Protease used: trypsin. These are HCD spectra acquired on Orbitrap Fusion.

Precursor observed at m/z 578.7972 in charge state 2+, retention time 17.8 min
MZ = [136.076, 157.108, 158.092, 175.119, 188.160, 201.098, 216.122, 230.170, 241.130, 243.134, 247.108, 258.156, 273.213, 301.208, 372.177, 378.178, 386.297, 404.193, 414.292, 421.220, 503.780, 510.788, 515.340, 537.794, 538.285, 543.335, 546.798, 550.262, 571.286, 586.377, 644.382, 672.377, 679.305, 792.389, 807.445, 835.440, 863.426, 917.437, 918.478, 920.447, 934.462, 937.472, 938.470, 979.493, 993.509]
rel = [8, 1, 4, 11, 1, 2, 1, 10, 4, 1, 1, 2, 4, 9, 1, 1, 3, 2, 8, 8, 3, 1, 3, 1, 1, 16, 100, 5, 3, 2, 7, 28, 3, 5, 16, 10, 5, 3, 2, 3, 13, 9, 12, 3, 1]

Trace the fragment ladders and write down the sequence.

Taking the precursor at m/z 578.7972 with its charge of 2+, we get a neutral mass of 1155.580 Da.

b ladder from the N-terminus, baseline proton = 1.007:
b1 301.208: +300.201 = A with the terminal +229.16
b2 414.292: +113.084 = L/I
b3 543.335: +129.043 = E
b4 672.377: +129.042 = E
b5 835.440: +163.063 = Y
From the end of the b ladder to the whole peptide (MH+, less water): 303.14 = a gap that may be M(+15.99) + R (this step gives no order)

From these steps alone: [TMT6plex]-ALEEY[303.14]. L stands for leucine or isoleucine, which have the same mass.

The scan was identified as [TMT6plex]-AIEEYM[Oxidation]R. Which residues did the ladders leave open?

- M[Oxidation]R: calculated 303.137, observed 303.14
The whole peptide comes to 1155.580 Da, against 1155.580 measured.

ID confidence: almost certain
Annotated peaks: 546.798 [p-CH4SO++], 672.377 [b4], 807.445 [a5], 543.335 [b3], 175.119 [y1], 230.170 [cleaved tag], 835.440 [b5], 301.208 [b1], 136.076 [immonium Y], 421.220 [y3-CH4SO], 414.292 [b2], 644.382 [a4], 792.389 [y6-CH4SO], 550.262 [y4-CH4SO], 273.213 [a1], 158.092 [y1-NH3], 679.305 [y5-CH4SO], 386.297 [a2], 515.340 [a3], 918.478 [b6-CH4SO], 258.156 [y2-CH4SO], 372.177 [internal IEE], 157.108 [y1-H2O]